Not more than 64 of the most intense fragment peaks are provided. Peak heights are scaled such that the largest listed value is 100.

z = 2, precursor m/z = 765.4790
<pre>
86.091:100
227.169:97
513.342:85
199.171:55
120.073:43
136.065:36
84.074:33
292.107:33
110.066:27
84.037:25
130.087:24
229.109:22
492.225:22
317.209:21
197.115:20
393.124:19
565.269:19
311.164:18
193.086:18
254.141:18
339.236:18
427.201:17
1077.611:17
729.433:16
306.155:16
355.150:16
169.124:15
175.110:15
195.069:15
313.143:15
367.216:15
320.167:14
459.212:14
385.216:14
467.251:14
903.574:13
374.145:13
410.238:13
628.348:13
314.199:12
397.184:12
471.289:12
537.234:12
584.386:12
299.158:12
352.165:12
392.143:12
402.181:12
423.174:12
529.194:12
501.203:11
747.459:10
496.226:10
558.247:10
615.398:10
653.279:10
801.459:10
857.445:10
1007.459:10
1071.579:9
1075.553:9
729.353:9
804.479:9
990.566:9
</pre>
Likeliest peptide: LLLLSSVGYAPVGLK [high, 99%]
Modified residues: none
Chemical formula: C73H124N16O19
Monoisotopic mass: 1528.9229 Da
Precursor error: +13.4 ppm
Intensity explained: 24%
Bond coverage: 9 of 14
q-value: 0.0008
Source protein: DNA-directed RNA polymerase subunit alpha (rpoA, P56001)
Location: 46-60
Protein's organism: Helicobacter pylori
Precursor neutral mass: 1528.943 Da
Order taken from the database: P11-V12, G13-K15
Ions assigned: y1-NH3 (130.087), b2 (227.169), y3 (317.209), VGY internal (320.167), y5 (513.342), y6 (584.386), y7 (747.459), y8 (804.479), y9 (903.574), y10 (990.566), y11 (1077.611)

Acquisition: The sample: organism: Helicobacter pylori. Digestion protease: trypsin.